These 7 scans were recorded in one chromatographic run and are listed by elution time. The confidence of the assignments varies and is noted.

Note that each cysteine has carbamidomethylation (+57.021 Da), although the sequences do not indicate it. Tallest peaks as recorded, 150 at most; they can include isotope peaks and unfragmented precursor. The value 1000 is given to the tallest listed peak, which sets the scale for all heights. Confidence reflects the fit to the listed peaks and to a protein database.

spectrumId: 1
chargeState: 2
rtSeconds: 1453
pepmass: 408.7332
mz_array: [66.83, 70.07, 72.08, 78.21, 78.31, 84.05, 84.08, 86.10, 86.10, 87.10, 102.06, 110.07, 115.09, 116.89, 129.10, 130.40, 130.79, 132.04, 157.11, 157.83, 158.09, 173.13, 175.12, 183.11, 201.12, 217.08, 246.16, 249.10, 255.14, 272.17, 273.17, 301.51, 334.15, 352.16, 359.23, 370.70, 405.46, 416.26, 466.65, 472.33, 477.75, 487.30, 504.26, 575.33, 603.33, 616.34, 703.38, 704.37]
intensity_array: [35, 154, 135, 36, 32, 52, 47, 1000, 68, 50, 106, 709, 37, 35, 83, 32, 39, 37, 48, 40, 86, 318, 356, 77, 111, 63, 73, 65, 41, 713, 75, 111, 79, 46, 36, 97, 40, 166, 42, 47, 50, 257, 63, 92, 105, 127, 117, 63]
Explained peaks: 175.12 (y1 +R) | 246.16 (y2 +A) | 359.23 (y3 +L) | 416.26 (y4 +G) | 487.30 (y5 +A) | 616.34 (y6 +E) | 703.38 (y7 +S) | 201.12 (b2 +LS) | 157.11 (y1-H2O) | 158.09 (y1-NH3) | 183.11 (b2-H2O) | 173.13 (a2) | 217.08 (internal SE) | 84.05 (imm(E-H2O)) | 86.10 (imm(L/I)) | 102.06 (imm(E)) | 87.10 (imm(L/I) iso1)
Top candidate: LSEAGLAR
ID confidence: 0.99
Next best: none close

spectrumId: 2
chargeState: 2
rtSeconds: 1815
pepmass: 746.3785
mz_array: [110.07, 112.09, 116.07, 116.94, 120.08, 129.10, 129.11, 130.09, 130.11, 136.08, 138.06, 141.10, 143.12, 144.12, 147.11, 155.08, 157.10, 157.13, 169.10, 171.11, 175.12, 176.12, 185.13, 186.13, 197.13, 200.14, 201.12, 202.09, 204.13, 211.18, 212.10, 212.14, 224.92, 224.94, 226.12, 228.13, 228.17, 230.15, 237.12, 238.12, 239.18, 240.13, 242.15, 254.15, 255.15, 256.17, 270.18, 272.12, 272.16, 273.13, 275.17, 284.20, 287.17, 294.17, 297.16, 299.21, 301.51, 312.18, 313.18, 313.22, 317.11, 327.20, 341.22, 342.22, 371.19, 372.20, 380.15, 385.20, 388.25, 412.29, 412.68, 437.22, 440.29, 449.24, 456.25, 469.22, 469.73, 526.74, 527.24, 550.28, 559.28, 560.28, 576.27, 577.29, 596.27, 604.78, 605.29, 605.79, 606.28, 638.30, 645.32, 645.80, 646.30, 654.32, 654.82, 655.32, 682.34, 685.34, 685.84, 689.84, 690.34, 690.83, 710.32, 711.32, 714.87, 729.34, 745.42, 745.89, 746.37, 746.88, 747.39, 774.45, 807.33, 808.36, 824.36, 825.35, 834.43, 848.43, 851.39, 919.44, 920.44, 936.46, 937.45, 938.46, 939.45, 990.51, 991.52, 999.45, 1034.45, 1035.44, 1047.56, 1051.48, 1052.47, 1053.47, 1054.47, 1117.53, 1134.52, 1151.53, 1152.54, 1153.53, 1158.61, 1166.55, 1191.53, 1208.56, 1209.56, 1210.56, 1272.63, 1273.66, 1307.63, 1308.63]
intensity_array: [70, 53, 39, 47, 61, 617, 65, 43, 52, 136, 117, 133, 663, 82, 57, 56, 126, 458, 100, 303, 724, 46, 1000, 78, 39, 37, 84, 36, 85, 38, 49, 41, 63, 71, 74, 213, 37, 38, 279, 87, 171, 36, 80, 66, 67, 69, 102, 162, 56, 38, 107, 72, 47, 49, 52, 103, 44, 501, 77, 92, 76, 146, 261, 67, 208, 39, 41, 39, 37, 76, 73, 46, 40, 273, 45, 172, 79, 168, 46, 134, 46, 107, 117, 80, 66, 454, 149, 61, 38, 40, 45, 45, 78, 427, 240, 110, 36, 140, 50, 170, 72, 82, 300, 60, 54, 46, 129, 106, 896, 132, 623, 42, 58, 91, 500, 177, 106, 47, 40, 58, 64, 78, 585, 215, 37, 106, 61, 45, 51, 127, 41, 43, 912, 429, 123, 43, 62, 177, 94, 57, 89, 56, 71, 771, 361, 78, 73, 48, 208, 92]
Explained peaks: 175.12 (y1 +R) | 312.18 (y2 +H) | 449.24 (y3 +H) | 550.28 (y4 +T) | 710.32 (y5 +C) | 824.36 (y6 +N) | 412.68 (y6²⁺) | 937.45 (y7 +L) | 469.22 (y7²⁺) | 1052.47 (y8 +D) | 526.74 (y8²⁺) | 1151.53 (y9 +V) | 576.27 (y9²⁺) | 1208.56 (y10 +G) | 604.78 (y10²⁺) | 1307.63 (y11 +V) | 654.32 (y11²⁺) | 689.84 (y12²⁺ +A) | 185.13 (b2 +IA) | 284.20 (b3 +V) | 341.22 (b4 +G) | 440.29 (b5 +V) | 294.17 (y2-H2O) | 807.33 (y6-NH3) | 919.44 (y7-H2O) | 1035.44 (y8-NH3) | 1191.53 (y10-NH3) | 596.27 (y10-NH3²⁺) | 645.32 (y11-H2O²⁺) | 645.80 (y11-NH3²⁺) | 157.13 (a2) | 313.22 (a4) | 412.29 (a5) | 129.10 (internal VG-CO) | 143.12 (internal AV-CO) | 157.10 (internal VG) | 171.11 (internal AV) | 200.14 (internal LN-CO) | 228.13 (internal LN) | 256.17 (internal VGV) | 272.12 (internal GVD) | 327.20 (internal AVGV) | 371.19 (internal VGVD) | 110.07 (imm(H)) | 112.09 (imm(R-NH3)) | 129.11 (imm(R)) | 130.11 (internal VG-CO iso1) | 144.12 (internal AV-CO iso1) | 176.12 (y1 iso1) | 186.13 (b2 iso1) | 273.13 (internal GVD iso1) | 313.18 (y2 iso1) | 342.22 (b4 iso1) | 372.20 (internal VGVD iso1) | 469.73 (y7²⁺ iso1) | 527.24 (y8²⁺ iso1) | 605.29 (y10²⁺ iso1) | 605.79 (y10²⁺ iso2) | 654.82 (y11²⁺ iso1) | 655.32 (y11²⁺ iso2) | 690.34 (y12²⁺ iso1) | 690.83 (y12²⁺ iso2) | 711.32 (y5 iso1) | 920.44 (y7-H2O iso1) | 938.46 (y7 iso1) | 1053.47 (y8 iso1) | 1054.47 (y8 iso2) | 1152.54 (y9 iso1) | 1209.56 (y10 iso1) | 1210.56 (y10 iso2) | 1308.63 (y11 iso1)
Top candidate: IAVGVDLNCTHHR
ID confidence: 0.80
Next best: LAVGVDLNCTHHR (confidence 0.15)

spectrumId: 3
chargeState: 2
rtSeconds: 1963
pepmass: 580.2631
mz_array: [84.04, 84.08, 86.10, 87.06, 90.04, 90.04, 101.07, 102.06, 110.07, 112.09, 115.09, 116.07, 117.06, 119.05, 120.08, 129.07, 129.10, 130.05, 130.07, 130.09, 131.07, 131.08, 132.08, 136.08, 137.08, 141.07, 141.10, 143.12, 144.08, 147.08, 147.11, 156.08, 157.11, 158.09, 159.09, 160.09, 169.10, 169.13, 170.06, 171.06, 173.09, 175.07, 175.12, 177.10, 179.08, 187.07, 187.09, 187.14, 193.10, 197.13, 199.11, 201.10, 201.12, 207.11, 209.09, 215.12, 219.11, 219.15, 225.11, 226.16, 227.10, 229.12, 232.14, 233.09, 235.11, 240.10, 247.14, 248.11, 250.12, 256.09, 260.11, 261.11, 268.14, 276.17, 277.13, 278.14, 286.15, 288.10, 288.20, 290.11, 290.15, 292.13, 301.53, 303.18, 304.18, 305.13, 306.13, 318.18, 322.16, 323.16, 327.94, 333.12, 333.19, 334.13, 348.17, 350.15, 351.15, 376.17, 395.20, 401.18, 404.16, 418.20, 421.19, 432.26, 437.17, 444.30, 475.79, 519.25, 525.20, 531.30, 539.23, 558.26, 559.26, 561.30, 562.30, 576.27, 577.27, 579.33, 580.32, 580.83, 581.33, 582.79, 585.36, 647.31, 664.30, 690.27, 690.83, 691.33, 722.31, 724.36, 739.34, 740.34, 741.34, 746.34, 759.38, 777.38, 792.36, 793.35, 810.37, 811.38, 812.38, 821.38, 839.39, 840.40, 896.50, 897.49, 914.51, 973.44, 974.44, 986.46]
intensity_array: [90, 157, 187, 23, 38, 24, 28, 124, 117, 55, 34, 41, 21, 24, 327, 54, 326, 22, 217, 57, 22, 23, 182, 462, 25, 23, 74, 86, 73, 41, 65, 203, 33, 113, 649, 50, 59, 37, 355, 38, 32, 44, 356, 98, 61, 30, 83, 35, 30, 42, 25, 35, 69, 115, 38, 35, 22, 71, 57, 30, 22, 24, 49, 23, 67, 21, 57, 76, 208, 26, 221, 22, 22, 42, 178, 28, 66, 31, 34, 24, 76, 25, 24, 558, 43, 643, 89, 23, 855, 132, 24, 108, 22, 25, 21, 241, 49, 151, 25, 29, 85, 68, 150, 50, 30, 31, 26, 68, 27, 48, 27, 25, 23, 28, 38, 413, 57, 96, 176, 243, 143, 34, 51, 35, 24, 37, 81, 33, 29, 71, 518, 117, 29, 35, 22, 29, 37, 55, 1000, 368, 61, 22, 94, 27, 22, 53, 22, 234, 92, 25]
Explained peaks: 175.12 (y1 +R) | 232.14 (y2 +G) | 303.18 (y3 +A) | 418.20 (y4 +D) | 519.25 (y5 +T) | 576.27 (y6 +G) | 739.34 (y7 +Y) | 810.37 (y8 +A) | 973.44 (y9 +Y) | 350.15 (b2 +WY) | 421.19 (b3 +A) | 157.11 (y1-H2O) | 158.09 (y1-NH3) | 215.12 (y2-NH3) | 286.15 (y3-NH3) | 401.18 (y4-NH3) | 558.26 (y6-H2O) | 722.31 (y7-NH3) | 792.36 (y8-H2O) | 793.35 (y8-NH3) | 322.16 (a2) | 101.07 (internal AG-CO) | 129.07 (internal AG) | 187.07 (internal DA) | 207.11 (internal YA-CO) | 235.11 (internal YA) | 292.13 (internal AYG) | 437.17 (internal YGTD) | 112.09 (imm(R-NH3)) | 136.08 (imm(Y)) | 159.09 (imm(W)) | 137.08 (imm(Y) iso1) | 160.09 (imm(W) iso1) | 304.18 (y3 iso1) | 323.16 (a2 iso1) | 351.15 (b2 iso1) | 740.34 (y7 iso1) | 811.38 (y8 iso1) | 812.38 (y8 iso2) | 974.44 (y9 iso1)
Top candidate: WYAYGTDAGR
ID confidence: 0.99
Next best: none close

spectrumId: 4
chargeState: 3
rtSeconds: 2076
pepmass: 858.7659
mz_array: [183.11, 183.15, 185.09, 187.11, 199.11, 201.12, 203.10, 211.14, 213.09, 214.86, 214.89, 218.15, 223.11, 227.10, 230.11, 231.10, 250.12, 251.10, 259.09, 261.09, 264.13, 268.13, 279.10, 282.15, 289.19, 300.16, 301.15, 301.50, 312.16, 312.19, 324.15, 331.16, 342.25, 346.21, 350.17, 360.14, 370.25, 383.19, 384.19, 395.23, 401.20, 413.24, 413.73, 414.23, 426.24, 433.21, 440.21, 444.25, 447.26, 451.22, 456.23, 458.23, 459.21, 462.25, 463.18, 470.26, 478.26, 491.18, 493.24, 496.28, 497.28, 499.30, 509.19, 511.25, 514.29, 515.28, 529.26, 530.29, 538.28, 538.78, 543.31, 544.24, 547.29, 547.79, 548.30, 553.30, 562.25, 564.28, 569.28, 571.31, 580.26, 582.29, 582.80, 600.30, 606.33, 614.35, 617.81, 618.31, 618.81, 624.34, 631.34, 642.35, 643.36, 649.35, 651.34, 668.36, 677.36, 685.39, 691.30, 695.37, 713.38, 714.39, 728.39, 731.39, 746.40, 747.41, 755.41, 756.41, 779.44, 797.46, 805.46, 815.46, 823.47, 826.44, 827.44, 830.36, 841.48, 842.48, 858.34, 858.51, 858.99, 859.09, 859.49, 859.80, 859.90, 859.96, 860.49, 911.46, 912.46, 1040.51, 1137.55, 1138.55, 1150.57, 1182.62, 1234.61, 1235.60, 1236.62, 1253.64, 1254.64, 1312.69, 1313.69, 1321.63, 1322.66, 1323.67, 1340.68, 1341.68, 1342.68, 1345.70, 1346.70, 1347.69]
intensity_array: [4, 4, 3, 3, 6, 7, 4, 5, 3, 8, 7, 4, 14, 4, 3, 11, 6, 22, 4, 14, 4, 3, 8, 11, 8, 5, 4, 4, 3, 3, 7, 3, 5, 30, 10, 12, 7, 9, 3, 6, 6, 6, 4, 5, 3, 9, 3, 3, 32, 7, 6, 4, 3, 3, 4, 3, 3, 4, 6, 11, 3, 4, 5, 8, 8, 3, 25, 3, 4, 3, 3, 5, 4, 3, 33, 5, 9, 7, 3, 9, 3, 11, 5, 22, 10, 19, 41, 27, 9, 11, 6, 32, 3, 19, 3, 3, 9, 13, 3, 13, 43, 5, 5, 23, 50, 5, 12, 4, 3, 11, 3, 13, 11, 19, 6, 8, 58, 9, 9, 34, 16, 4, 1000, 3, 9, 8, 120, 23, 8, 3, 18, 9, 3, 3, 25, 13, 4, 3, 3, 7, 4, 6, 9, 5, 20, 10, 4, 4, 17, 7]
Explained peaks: 187.11 (y2 +PA) | 499.30 (y5 +RVG) | 911.46 (y9) | 456.23 (y9²⁺) | 1040.51 (y10 +E) | 1137.55 (y11 +P) | 569.28 (y11²⁺) | 1234.61 (y12 +P) | 617.81 (y12²⁺) | 1321.63 (y13 +S) | 755.41 (b7) | 826.44 (b8 +A) | 413.73 (b8²⁺) | 462.25 (b9²⁺ +P) | 1182.62 (b12 +STA) | 1253.64 (b13 +A) | 1340.68 (b14 +S) | 547.29 (b11-H2O²⁺) | 582.80 (b12-H2O²⁺) | 1322.66 (b14-H2O) | 1312.69 (a14) | 547.79 (b11-H2O²⁺ iso1) | 618.31 (y12²⁺ iso1) | 618.81 (y12²⁺ iso2) | 756.41 (b7 iso1) | 827.44 (b8 iso1) | 912.46 (y9 iso1) | 1138.55 (y11 iso1) | 1254.64 (b13 iso1) | 1313.69 (a14 iso1) | 1323.67 (b14-H2O iso1) | 1341.68 (b14 iso1) | 1342.68 (b14 iso2)
Top candidate: RLPATTDAPSTAASPPEPAEDRVGPA
ID confidence: 0.90
Next best: none close

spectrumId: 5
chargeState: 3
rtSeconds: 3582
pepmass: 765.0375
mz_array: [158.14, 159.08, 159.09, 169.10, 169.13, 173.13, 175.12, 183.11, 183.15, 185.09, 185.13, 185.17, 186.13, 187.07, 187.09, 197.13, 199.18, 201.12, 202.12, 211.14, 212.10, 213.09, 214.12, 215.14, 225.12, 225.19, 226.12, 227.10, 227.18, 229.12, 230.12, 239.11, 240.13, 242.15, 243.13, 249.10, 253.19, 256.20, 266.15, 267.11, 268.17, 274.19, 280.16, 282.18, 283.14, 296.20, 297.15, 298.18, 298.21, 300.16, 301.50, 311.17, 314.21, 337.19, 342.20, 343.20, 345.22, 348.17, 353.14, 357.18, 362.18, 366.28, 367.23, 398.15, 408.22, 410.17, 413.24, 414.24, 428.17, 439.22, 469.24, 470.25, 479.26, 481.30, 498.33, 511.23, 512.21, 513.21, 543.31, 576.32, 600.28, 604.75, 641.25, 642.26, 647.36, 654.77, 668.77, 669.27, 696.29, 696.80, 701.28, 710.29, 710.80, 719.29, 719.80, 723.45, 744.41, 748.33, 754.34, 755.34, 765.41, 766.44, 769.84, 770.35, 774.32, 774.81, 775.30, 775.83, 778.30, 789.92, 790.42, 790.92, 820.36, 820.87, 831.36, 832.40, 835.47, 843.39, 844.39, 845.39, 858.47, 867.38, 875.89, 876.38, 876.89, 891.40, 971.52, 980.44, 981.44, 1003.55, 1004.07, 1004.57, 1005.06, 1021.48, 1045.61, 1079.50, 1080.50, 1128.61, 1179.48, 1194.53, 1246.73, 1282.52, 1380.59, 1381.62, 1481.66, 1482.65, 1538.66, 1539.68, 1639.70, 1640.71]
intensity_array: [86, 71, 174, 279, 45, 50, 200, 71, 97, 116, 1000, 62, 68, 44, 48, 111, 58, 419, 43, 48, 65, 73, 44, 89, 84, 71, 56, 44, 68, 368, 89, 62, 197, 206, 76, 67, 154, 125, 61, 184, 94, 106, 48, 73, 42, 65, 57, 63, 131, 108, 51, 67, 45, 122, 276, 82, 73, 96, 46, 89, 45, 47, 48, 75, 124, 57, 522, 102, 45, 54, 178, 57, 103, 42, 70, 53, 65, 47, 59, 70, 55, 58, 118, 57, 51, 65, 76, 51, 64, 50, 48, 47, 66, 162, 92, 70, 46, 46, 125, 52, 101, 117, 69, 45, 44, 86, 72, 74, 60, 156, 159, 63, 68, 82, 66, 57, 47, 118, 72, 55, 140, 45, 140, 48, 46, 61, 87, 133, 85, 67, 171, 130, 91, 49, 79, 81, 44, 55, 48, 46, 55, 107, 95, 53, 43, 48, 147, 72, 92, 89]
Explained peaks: 469.24 (y4) | 600.28 (y5 +M) | 843.39 (y7 +GW) | 980.44 (y8 +H) | 1079.50 (y9 +V) | 1194.53 (y10 +D) | 1380.59 (y12 +GE) | 1481.66 (y13 +T) | 1538.66 (y14 +G) | 769.84 (y14²⁺) | 1639.70 (y15 +T) | 820.36 (y15²⁺) | 185.13 (b2 +AL) | 298.21 (b3 +L) | 413.24 (b4 +D) | 226.12 (y4-H2O²⁺) | 875.89 (y16-NH3²⁺) | 342.20 (internal LLD) | 357.18 (internal DIQ) | 398.15 (internal MHE) | 511.23 (internal MHEL) | 512.21 (internal HGWM) | 159.09 (imm(W)) | 414.24 (b4 iso1) | 770.35 (y14²⁺ iso1) | 820.87 (y15²⁺ iso1) | 844.39 (y7 iso1) | 845.39 (y7 iso2) | 876.38 (y16-NH3²⁺ iso1) | 876.89 (y16-NH3²⁺ iso2) | 981.44 (y8 iso1) | 1482.65 (y13 iso1) | 1640.71 (y15 iso1)
Top candidate: ALLDIQTGTGEDVHGWMHELA
ID confidence: 0.99
Next best: none close

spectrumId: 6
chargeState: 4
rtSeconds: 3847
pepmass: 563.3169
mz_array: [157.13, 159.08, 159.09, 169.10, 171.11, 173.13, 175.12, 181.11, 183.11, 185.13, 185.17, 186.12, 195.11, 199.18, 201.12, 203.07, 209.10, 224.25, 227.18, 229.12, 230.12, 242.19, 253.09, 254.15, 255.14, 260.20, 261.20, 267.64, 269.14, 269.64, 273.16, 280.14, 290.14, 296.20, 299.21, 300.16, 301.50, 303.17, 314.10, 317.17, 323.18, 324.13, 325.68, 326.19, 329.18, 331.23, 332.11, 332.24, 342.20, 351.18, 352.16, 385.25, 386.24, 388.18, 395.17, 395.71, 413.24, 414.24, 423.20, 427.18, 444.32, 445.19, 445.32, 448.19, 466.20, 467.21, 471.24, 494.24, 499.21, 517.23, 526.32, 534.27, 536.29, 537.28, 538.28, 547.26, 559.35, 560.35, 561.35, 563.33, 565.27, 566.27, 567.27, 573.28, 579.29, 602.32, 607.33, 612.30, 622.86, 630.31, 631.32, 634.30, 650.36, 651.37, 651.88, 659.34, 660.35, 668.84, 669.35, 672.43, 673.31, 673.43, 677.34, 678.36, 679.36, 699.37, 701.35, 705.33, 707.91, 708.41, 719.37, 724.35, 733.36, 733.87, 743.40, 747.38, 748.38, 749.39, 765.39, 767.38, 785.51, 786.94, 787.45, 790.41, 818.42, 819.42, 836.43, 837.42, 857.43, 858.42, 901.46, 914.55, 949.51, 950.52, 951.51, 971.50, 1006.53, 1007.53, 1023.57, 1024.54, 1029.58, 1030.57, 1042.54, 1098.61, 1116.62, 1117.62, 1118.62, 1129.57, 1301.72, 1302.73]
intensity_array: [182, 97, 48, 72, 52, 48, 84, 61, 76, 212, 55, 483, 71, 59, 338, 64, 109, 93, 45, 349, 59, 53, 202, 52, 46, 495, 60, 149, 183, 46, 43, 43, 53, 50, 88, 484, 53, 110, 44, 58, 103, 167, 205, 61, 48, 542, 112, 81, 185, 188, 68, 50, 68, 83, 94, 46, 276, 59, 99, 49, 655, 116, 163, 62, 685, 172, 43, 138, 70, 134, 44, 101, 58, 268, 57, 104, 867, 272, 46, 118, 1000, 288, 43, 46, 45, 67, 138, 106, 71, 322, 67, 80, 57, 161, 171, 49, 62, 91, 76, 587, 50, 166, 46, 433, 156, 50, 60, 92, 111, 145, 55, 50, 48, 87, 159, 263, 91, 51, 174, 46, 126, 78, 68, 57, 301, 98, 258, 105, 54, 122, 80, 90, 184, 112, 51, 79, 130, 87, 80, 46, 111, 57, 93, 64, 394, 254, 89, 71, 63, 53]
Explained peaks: 260.20 (y2 +LK) | 331.23 (y3 +A) | 444.32 (y4 +I) | 559.35 (y5 +D) | 672.43 (y6 +L) | 785.51 (y7 +L) | 914.55 (y8 +E) | 1029.58 (y9 +D) | 1116.62 (y10 +S) | 622.86 (y11²⁺ +K) | 1301.72 (y12 +G) | 651.37 (y12²⁺) | 707.91 (y13²⁺ +L) | 786.94 (y15²⁺ +SA) | 351.18 (b4) | 466.20 (b5 +D) | 565.27 (b6 +V) | 678.36 (b7 +L) | 765.39 (b8 +S) | 836.43 (b9 +A) | 949.51 (b10 +L) | 1006.53 (b11 +G) | 668.84 (b14²⁺ +KSD) | 733.36 (b15²⁺ +E) | 242.19 (y2-H2O) | 1098.61 (y10-H2O) | 448.19 (b5-H2O) | 547.26 (b6-H2O) | 660.35 (b7-H2O) | 747.38 (b8-H2O) | 818.42 (b9-H2O) | 186.12 (a3) | 323.18 (a4) | 537.28 (a6) | 650.36 (a7) | 157.13 (internal AL-CO) | 159.08 (internal SA) | 171.11 (internal LG) | 173.13 (internal LS-CO) | 181.11 (internal AH-CO) | 183.11 (internal LS-H2O) | 185.13 (internal AL) | 199.18 (internal LL-CO) | 201.12 (internal LS) | 203.07 (internal SD) | 209.10 (internal AH) | 227.18 (internal LL) | 229.12 (internal LD) | 253.09 (internal HD) | 280.14 (internal AAH) | 299.21 (internal LGK) | 300.16 (internal DIA) | 314.10 (internal SDE-H2O) | 324.13 (internal AHD) | 329.18 (internal SALG) | 332.11 (internal SDE) | 342.20 (internal LLD) | 352.16 (internal HDV) | 385.25 (internal LSAL) | 386.24 (internal LGKS) | 388.18 (internal GKSD) | 395.17 (internal AAHD) | 413.24 (internal LDIA) | 423.20 (internal AHDV) | 445.19 (internal SDEL) | 230.12 (internal LD iso1) | 261.20 (y2 iso1) | 332.24 (y3 iso1) | 414.24 (internal LDIA iso1) | 445.32 (y4 iso1) | 467.21 (b5 iso1) | 538.28 (a6 iso1) | 560.35 (y5 iso1) | 566.27 (b6 iso1) | 567.27 (b6 iso2) | 651.88 (y12²⁺ iso1) | 669.35 (b14²⁺ iso1) | 673.43 (y6 iso1) | 679.36 (b7 iso1) | 708.41 (y13²⁺ iso1) | 748.38 (b8-H2O iso1) | 749.39 (b8-H2O iso2) | 787.45 (y15²⁺ iso1) | 819.42 (b9-H2O iso1) | 837.42 (b9 iso1) | 950.52 (b10 iso1) | 951.51 (b10 iso2) | 1007.53 (b11 iso1) | 1030.57 (y9 iso1) | 1117.62 (y10 iso1) | 1302.73 (y12 iso1)
Top candidate: AAAHDVLSALGKSDELLDIALK
ID confidence: 0.99
Next best: none close

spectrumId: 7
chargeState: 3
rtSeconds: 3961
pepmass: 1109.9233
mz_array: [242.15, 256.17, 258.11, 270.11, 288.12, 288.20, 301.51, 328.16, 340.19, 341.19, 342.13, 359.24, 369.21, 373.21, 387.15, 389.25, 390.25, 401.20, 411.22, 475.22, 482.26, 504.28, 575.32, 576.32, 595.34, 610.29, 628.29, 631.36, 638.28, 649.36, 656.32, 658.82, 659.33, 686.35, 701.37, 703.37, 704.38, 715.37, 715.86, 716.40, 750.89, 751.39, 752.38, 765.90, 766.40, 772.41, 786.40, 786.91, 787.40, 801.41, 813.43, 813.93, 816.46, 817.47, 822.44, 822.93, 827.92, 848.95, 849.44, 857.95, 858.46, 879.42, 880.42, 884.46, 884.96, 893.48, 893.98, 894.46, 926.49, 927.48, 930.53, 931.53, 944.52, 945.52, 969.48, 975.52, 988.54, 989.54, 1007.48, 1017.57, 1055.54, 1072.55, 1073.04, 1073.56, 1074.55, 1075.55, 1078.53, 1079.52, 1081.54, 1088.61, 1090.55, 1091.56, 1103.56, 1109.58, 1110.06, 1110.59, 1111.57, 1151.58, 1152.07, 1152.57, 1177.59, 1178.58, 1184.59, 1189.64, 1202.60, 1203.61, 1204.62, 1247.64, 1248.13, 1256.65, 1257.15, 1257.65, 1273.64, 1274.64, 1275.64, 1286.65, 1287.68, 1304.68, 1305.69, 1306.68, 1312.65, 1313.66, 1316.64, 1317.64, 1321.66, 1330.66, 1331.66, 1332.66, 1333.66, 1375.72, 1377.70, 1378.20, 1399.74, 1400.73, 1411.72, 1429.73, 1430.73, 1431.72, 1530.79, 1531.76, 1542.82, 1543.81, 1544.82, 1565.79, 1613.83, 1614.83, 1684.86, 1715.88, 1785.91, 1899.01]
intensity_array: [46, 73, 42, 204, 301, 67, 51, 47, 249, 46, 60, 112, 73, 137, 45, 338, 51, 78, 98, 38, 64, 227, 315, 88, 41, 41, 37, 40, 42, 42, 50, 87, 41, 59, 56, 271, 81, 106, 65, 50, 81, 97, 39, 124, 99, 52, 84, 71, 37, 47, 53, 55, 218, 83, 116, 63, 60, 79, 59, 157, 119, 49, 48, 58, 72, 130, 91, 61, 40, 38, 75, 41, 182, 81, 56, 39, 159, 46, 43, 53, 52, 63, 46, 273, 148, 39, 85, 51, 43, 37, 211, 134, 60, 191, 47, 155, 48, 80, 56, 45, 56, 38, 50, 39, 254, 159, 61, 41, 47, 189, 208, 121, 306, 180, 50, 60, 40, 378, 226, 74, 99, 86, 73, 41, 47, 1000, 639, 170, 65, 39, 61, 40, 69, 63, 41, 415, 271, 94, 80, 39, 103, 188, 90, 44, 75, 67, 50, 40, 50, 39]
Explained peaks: 288.20 (y2 +LR) | 389.25 (y3 +T) | 504.28 (y4 +D) | 575.32 (y5 +A) | 703.37 (y6 +Q) | 816.46 (y7 +L) | 944.52 (y8 +Q) | 1073.56 (y9 +E) | 1202.60 (y10 +E) | 1273.64 (y11 +A) | 1330.66 (y12 +G) | 1429.73 (y13 +V) | 715.37 (y13²⁺) | 1542.82 (y14 +L) | 1613.83 (y15 +A) | 1684.86 (y16 +A) | 649.36 (b6) | 930.53 (b9 +PAL) | 1017.57 (b10 +S) | 1088.61 (b11 +A) | 1189.64 (b12 +T) | 1304.68 (b13 +D) | 701.37 (b14²⁺ +P) | 1530.79 (b15 +E) | 765.90 (b15²⁺) | 822.44 (b16²⁺ +L) | 857.95 (b17²⁺ +A) | 893.48 (b18²⁺ +A) | 1899.01 (b19 +L) | 1256.65 (b25²⁺) | 686.35 (y6-NH3) | 926.49 (y8-H2O) | 1055.54 (y9-H2O) | 1184.59 (y10-H2O) | 1312.65 (y12-H2O) | 1411.72 (y13-H2O) | 1111.57 (y21-H2O²⁺) | 1399.74 (y27-H2O²⁺) | 631.36 (b6-H2O) | 813.43 (b16-H2O²⁺) | 848.95 (b17-H2O²⁺) | 884.46 (b18-H2O²⁺) | 1247.64 (b25-H2O²⁺) | 242.15 (internal QL) | 256.17 (internal LAA) | 258.11 (internal EQ) | 270.11 (internal ATD-H2O) | 288.12 (internal ATD) | 340.19 (internal PEL) | 342.13 (internal DPE) | 369.21 (internal PALS) | 373.21 (internal LSAT) | 387.15 (internal EEQ) | 401.20 (internal ADTL) | 411.22 (internal PELA) | 482.26 (internal PELAA) | 595.34 (internal PELAAL) | 390.25 (y3 iso1) | 576.32 (y5 iso1) | 704.38 (y6 iso1) | 715.86 (y13²⁺ iso1) | 766.40 (b15²⁺ iso1) | 813.93 (b16-H2O²⁺ iso1) | 817.47 (y7 iso1) | 884.96 (b18-H2O²⁺ iso1) | 893.98 (b18²⁺ iso1) | 931.53 (b9 iso1) | 945.52 (y8 iso1) | 1074.55 (y9 iso1) | 1075.55 (y9 iso2) | 1203.61 (y10 iso1) | 1204.62 (y10 iso2) | 1257.15 (b25²⁺ iso1) | 1257.65 (b25²⁺ iso2) | 1274.64 (y11 iso1) | 1275.64 (y11 iso2) | 1305.69 (b13 iso1) | 1306.68 (b13 iso2) | 1313.66 (y12-H2O iso1) | 1331.66 (y12 iso1) | 1332.66 (y12 iso2) | 1333.66 (y12 iso3) | 1430.73 (y13 iso1) | 1614.83 (y15 iso1)
Top candidate: TLPLSHPALSATDPELAALVGAEEQLQADTLR
ID confidence: 0.99
Next best: none close

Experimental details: Sample origin: Streptomyces peucetius subsp. caesius. The proteins were cleaved with trypsin. Spectra were recorded on Q Exactive HF using HCD fragmentation.